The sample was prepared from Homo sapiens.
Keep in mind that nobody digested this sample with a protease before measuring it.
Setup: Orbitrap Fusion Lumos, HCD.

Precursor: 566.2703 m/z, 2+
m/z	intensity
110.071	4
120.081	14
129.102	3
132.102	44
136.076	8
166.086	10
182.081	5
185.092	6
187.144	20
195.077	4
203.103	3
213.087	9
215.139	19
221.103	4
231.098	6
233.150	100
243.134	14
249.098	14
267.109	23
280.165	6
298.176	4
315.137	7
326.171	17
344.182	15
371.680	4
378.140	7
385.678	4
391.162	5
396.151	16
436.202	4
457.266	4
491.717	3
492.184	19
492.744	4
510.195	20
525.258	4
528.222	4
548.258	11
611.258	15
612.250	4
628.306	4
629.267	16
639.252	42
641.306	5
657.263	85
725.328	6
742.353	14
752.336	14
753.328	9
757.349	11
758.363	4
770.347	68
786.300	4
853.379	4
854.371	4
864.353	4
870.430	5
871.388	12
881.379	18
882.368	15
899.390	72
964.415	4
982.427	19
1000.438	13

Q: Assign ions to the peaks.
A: 132.102 is y(1) +I; 233.150 is y(2) +T; 267.109 is b(2) +EH; 396.151 is b(3) +E; 510.195 is b(4) +N; 657.263 is b(5) +F; 770.347 is b(6) +L; 385.678 is b(6)^2+; 899.390 is b(7) +E; 1000.438 is b(8) +T; 215.139 is y(2)-H2O; 344.182 is y(3)-H2O; 457.266 is y(4)-H2O; 492.744 is y(8)-H2O^2+; 249.098 is b(2)-H2O; 378.140 is b(3)-H2O; 492.184 is b(4)-H2O; 639.252 is b(5)-H2O; 752.336 is b(6)-H2O; 753.328 is b(6)-NH3; 881.379 is b(7)-H2O; 882.368 is b(7)-NH3; 982.427 is b(8)-H2O; 491.717 is b(8)-H2O^2+; 629.267 is a(5); 742.353 is a(6); 203.103 is int(ET-CO); 213.087 is int(ET-H2O); 231.098 is int(ET); 243.134 is int(LE); 391.162 is int(ENF); 528.222 is int(HENF); 110.071 is H immonium; 120.081 is F immonium

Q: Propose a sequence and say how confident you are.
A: EHENFLETI
Certainty: confident

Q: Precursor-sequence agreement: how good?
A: Calculated m/z 566.2695 implies an error of +1.5 ppm.

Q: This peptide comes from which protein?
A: DNA excision repair protein ERCC-5 (ERCC5, P28715), residues 610 to 618.

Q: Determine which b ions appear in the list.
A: b2, b3, b4, b5, b6, b7 and b8.